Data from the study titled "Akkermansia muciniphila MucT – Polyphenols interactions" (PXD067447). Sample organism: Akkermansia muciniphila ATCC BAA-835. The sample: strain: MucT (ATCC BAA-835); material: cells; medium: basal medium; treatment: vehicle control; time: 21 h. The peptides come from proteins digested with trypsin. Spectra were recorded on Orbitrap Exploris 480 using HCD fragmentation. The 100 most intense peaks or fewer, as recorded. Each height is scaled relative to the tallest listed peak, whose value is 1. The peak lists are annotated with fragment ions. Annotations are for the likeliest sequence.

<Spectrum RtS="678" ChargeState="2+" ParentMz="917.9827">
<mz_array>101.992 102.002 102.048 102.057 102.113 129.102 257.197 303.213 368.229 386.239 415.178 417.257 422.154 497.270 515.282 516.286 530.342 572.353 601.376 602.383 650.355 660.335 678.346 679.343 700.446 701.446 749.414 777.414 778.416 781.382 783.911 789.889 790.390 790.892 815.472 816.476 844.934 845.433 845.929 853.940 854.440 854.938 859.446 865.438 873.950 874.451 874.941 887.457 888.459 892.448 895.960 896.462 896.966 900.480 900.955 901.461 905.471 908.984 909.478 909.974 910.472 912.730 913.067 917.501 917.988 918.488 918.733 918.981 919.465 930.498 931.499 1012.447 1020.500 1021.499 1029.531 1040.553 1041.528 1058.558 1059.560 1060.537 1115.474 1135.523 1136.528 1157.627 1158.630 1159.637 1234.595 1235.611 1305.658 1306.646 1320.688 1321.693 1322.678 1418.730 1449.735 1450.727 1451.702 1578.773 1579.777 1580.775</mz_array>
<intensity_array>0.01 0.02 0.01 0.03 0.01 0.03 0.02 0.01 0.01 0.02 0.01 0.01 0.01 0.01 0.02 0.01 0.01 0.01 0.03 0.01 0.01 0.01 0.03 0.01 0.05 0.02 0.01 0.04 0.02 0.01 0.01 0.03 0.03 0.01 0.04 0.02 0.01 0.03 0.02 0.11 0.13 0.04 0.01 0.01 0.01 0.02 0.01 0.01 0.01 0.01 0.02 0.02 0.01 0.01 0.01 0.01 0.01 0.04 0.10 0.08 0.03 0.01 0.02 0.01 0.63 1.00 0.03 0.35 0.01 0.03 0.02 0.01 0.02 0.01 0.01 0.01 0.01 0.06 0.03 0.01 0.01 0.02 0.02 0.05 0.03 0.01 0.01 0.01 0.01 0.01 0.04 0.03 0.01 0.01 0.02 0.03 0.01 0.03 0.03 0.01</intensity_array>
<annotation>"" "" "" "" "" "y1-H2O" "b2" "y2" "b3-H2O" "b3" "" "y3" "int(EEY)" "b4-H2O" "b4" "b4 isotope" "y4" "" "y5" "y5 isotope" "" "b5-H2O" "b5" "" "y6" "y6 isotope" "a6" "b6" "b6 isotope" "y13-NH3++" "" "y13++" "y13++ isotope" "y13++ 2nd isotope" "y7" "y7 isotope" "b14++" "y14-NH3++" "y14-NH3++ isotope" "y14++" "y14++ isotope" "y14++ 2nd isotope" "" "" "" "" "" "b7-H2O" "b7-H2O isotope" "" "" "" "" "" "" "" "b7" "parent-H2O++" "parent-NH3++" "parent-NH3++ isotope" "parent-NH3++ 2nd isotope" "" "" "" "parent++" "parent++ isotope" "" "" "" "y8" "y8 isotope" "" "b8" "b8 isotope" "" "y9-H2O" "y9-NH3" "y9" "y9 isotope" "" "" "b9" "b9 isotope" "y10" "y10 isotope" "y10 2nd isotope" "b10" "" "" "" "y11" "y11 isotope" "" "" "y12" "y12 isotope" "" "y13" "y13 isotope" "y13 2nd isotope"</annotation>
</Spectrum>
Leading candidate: KKEEYVQDDVALNRK [very likely]
Molecular formula: C79H131N23O27
Mass error: -4.2 ppm
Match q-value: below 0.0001
Species: Akkermansia muciniphila
Order taken from the database: none